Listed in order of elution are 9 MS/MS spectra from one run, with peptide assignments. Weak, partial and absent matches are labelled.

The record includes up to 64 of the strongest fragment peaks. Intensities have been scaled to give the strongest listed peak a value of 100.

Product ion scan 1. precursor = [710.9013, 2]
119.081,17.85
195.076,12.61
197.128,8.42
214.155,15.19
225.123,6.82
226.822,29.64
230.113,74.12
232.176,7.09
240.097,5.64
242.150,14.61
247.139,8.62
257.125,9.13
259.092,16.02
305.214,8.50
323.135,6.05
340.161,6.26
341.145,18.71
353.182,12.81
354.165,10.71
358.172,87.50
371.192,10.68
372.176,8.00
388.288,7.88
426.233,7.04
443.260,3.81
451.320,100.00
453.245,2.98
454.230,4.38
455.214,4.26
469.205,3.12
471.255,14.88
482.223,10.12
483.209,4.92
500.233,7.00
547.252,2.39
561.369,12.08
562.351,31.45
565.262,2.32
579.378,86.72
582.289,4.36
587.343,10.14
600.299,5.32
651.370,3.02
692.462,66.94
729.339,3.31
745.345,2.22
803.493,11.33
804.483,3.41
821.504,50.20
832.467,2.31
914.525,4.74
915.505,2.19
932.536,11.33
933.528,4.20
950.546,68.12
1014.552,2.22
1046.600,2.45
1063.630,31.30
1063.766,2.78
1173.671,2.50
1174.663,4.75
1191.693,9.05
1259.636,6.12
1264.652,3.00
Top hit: TQQIEELQK(+304.21)
Est. probability: 99%
PTMs: a TMTpro tag on K9 | Theoretical neutral mass: 1419.7894 Da | Precursor error: -1.0 ppm | Cleavages seen: 7 of 8 | Neutral mass: 1419.788 Da | Order not shown by the fragments: T1-Q2
Fragment annotation:
214.155 QI-CO internal
230.113 b2
242.150 QI internal
257.125 QQ internal
259.092 EE internal
305.214 tag ion
340.161 b3-H2O
341.145 b3-NH3
353.182 QIE-H2O internal
354.165 IEE-H2O internal
358.172 b3
371.192 QIE internal
372.176 IEE internal
443.260 a4
451.320 y1
453.245 b4-H2O
454.230 b4-NH3
471.255 b4
500.233 QIEE internal
561.369 y2-H2O
562.351 y2-NH3
579.378 y2
582.289 b5-H2O
587.343 y7-H2O++
600.299 b5
651.370 y8-H2O++
692.462 y3
729.339 b6
803.493 y4-H2O
804.483 y4-NH3
821.504 y4
932.536 y5-H2O
933.528 y5-NH3
950.546 y5
1046.600 y6-NH3
1063.630 y6
1173.671 y7-H2O
1174.663 y7-NH3
1191.693 y7

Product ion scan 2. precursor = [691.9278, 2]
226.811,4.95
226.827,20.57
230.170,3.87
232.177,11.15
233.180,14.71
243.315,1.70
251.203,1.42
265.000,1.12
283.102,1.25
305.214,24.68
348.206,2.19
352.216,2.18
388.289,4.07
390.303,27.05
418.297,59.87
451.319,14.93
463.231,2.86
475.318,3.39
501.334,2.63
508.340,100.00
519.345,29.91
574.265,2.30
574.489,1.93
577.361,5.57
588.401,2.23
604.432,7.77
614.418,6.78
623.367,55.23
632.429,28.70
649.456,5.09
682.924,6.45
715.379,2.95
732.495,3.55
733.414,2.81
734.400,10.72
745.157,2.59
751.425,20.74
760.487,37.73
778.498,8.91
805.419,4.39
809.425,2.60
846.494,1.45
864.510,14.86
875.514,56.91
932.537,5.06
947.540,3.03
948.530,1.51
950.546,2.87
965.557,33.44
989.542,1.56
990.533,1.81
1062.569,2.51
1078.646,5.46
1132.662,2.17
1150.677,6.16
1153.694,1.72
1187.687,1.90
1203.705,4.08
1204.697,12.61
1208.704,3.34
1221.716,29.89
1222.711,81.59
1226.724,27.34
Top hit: (+304.21)-ITLQN(+0.98)GK(+304.21)
Est. probability: 99%
PTMs: a TMTpro tag on the N-terminus, deamidation on N5 and a TMTpro tag on K7 | Theoretical neutral mass: 1381.8426 Da | Precursor error: -1.1 ppm | Cleavages seen: 6 of 6 | Neutral mass: 1381.841 Da | Order not shown by the fragments: none
Fragment annotation:
305.214 tag ion
390.303 a1
418.297 b1
451.319 y1
501.334 b2-H2O
508.340 y2
519.345 b2
604.432 a3
614.418 b3-H2O
623.367 y3
632.429 b3
682.924 prec-H2O++
732.495 a4
733.414 y4-H2O
734.400 y4-NH3
751.425 y4
760.487 b4
864.510 y5
875.514 b5
932.537 b6
947.540 y6-H2O
948.530 y6-NH3
965.557 y6

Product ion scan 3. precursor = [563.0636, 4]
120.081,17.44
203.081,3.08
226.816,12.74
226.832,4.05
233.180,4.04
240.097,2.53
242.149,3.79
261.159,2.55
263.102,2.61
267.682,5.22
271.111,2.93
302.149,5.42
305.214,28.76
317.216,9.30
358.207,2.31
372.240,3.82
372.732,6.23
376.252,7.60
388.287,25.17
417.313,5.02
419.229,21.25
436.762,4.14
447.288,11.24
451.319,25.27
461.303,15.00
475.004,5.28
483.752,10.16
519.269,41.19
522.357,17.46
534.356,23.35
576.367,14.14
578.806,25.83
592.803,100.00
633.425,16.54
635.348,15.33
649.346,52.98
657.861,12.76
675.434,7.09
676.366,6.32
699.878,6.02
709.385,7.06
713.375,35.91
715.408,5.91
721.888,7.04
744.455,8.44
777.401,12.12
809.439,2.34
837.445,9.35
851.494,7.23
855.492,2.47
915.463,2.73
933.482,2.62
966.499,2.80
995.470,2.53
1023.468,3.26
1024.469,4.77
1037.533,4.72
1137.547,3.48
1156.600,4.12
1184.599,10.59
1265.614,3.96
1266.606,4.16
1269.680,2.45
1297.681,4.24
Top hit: (+304.21)-RYFHEFLQSADVK(+304.21) selected as M+1
Est. probability: 50%
Neutral mass: 2248.225 Da (M+1 peak)
Fragment annotation:
120.081 immonium F
519.269 b5++
592.803 b6++
649.346 b7++
713.375 b8++
1037.533 b5
1156.600 a6
1184.599 b6
1269.680 a7
1297.681 b7

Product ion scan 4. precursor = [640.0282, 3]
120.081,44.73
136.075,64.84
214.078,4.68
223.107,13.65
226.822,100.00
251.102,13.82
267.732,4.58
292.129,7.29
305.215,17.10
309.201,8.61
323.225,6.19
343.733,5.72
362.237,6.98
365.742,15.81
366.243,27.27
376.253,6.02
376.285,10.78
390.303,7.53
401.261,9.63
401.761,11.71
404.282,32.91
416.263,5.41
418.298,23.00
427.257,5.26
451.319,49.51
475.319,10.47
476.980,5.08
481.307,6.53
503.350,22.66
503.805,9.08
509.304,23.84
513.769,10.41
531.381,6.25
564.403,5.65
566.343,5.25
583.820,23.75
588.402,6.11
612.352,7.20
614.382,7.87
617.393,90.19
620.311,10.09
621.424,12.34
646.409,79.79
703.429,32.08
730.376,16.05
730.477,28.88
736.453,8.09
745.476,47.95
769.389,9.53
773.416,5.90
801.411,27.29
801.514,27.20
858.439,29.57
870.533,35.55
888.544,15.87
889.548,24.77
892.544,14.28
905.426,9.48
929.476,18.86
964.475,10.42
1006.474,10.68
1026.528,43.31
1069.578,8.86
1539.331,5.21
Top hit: (+304.21)-IIDVFPAGQQQ(+0.98)QIR
Est. probability: 40%
Alternatives: (+304.21)-IIDVFPAGQQ(+0.98)QQIR (confidence 30%); (+304.21)-IIDVFPAGQ(+0.98)QQQIR (confidence 25%)
Neutral mass: 1917.063 Da
Fragment annotation (top candidate):
120.081 immonium F
305.215 tag ion
390.303 a1
416.263 y3
418.298 b1
513.769 y9++
531.381 b2
646.409 b3
745.476 b4
858.439 y7
892.544 b5
929.476 y8
1026.528 y9

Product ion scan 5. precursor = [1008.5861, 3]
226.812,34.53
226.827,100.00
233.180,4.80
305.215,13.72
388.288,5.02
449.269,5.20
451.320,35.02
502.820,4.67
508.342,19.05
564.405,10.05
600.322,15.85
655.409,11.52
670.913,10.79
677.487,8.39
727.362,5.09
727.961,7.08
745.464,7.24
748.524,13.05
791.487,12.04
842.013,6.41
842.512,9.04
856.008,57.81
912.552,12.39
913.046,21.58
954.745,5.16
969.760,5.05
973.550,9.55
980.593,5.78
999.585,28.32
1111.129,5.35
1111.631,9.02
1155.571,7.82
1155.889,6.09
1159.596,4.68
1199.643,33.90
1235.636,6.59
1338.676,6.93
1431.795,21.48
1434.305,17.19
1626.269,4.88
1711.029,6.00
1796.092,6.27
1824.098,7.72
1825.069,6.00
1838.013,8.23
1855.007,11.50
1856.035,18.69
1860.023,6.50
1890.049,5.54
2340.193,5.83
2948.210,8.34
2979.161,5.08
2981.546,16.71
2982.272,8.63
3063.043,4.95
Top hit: (+304.21)-TIEQRPLVVLQEIPEGNFFGK(+304.21) selected as M+1
Est. probability: 90%
PTMs: a TMTpro tag on the N-terminus and a TMTpro tag on K21 | Theoretical neutral mass: 3021.7148 Da | Cleavages seen: 9 of 20 | Neutral mass: 3022.736 Da (M+1 peak) | Order not shown by the fragments: T1-V9, L10-Q11, P14-E15, G16-N17
Fragment annotation:
305.215 tag ion
451.320 y1
508.342 y2
600.322 y8++
655.409 y3
670.913 b9++
791.487 b11++
856.008 b12++
912.552 b13++
913.046 b13++ iso1
973.550 y6
1111.129 b17++
1111.631 b17++ iso1
1199.643 y8
1711.029 b12
1796.092 a13
1824.098 b13

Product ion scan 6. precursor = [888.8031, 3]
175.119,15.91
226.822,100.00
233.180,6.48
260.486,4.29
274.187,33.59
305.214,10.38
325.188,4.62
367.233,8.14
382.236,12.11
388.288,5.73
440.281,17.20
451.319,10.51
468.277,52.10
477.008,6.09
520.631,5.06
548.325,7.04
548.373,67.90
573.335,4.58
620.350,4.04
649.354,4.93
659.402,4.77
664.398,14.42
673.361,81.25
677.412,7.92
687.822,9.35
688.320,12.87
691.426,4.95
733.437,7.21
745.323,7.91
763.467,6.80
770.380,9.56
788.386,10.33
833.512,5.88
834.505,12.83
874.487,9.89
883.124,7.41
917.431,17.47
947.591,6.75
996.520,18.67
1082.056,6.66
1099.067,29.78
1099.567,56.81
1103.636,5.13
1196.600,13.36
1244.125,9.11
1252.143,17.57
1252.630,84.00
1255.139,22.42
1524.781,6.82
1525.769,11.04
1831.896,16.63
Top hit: (+304.21)-YPVVALITEWRDEN(+0.98)GNVEVR
Est. probability: 99%
PTMs: a TMTpro tag on the N-terminus and deamidation on N14 | Theoretical neutral mass: 2663.3880 Da | Precursor error: -0.2 ppm | Cleavages seen: 12 of 19 | Neutral mass: 2663.387 Da | Order not shown by the fragments: P2-V3, I7-E9, W10-D12, G15-N16, V17-E18
Fragment annotation:
175.119 y1
274.187 y2
305.214 tag ion
367.233 PVVA internal
440.281 a1
468.277 b1
664.398 b3
673.361 y6
687.822 y11++
688.320 y11++ iso1
763.467 b4
770.380 y7-H2O
788.386 y7
834.505 b5
874.487 b12++
883.124 prec-NH3+++
917.431 y8
947.591 b6
996.520 b14++
1082.056 b16++
1099.067 y19++
1099.567 y19++ iso1

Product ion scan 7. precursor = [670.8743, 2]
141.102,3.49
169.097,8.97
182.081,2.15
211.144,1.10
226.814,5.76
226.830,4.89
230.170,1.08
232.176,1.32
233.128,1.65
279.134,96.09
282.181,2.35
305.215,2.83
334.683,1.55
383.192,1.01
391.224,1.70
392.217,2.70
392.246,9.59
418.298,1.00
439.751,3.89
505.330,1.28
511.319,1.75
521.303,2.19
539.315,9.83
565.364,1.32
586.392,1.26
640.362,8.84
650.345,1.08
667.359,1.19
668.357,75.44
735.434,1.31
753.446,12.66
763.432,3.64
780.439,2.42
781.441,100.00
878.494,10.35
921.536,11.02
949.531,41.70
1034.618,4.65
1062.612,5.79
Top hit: (+304.21)-SFELPALPY
Est. probability: 99%
PTMs: a TMTpro tag on the N-terminus | Theoretical neutral mass: 1339.7348 Da | Precursor error: -0.6 ppm | Cleavages seen: 8 of 8 | Neutral mass: 1339.734 Da | Order not shown by the fragments: none
Fragment annotation:
141.102 PA-CO internal
169.097 PA internal
182.081 y1
211.144 LP internal
279.134 y2
282.181 LPA internal
305.215 tag ion
392.217 y3
392.246 b1
511.319 a2
521.303 b2-H2O
539.315 b2
640.362 a3
650.345 b3-H2O
668.357 b3
753.446 a4
763.432 b4-H2O
781.441 b4
878.494 b5
921.536 a6
949.531 b6
1034.618 a7
1062.612 b7

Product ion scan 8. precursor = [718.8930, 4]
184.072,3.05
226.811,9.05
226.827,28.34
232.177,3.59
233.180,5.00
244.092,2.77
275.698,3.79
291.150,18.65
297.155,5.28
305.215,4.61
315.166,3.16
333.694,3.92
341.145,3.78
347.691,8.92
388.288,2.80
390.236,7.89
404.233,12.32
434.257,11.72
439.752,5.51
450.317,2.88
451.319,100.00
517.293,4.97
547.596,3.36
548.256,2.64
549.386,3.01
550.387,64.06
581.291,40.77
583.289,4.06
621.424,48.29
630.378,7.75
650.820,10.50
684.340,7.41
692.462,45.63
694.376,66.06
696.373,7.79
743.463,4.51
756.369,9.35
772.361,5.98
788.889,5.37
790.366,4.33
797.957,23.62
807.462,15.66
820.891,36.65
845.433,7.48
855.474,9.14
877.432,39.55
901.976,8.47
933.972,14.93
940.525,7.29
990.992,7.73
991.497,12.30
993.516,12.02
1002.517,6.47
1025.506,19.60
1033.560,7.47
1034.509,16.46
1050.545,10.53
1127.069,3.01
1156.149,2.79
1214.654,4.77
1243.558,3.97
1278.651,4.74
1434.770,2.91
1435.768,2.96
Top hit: no confident match
Neutral mass: 2871.543 Da

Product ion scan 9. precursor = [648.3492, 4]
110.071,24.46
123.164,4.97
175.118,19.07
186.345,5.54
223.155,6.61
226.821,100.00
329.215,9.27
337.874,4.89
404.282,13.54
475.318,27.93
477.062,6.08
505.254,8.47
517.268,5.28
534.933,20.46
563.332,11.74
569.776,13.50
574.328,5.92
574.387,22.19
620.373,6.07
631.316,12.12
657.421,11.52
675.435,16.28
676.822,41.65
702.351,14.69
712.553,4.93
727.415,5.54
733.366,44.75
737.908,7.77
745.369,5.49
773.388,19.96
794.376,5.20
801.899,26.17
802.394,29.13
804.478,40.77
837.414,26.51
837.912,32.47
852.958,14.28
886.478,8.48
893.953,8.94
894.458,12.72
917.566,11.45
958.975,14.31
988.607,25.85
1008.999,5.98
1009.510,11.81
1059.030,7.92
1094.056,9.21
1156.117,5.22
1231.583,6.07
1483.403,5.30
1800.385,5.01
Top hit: no peptide assigned
Neutral mass: 2589.368 Da

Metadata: Peptides were produced with trypsin as the protease. Instrument = Orbitrap Fusion Lumos.